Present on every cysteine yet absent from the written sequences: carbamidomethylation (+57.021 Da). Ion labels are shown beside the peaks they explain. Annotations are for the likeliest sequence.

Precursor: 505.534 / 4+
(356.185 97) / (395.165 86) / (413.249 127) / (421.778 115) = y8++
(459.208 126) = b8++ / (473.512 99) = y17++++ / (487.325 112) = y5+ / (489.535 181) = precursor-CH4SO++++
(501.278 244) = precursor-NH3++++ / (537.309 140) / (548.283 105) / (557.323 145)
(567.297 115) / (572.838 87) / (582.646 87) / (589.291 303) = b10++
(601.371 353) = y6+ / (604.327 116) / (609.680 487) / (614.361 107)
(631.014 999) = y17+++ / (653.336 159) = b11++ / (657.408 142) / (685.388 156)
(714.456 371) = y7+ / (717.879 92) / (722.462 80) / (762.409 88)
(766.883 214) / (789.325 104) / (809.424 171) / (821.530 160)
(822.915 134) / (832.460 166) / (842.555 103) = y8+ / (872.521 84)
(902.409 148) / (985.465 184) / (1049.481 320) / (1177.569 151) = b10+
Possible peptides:
1. KPGM(+15.99)TRDDLFKINAGIVK (very likely)
Modifications: oxidation on M4; Elemental formula: C89H151N25O26S; Theoretical neutral mass: 2018.0983 Da; Bonds covered: 6 of 17; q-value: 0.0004; Observed mass: 2018.107 Da

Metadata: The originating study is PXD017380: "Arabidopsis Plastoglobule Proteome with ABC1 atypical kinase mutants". The biological source of the sample is Arabidopsis thaliana. The sample: strain: Col-0; time: 2.5 weeks growth; medium: soil, 16 hour photoperiod. Digestion enzyme: trypsin. Instrument: Q Exactive.